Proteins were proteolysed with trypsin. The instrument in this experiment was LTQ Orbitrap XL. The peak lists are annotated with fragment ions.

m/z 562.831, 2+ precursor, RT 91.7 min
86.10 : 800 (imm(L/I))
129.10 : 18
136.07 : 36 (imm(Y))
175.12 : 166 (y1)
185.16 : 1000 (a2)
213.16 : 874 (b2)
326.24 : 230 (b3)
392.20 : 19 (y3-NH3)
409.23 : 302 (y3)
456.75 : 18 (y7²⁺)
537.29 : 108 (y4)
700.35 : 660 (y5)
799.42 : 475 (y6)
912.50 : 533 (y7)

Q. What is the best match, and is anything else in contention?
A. {"LVIVYQPHR": "secure, 99%"}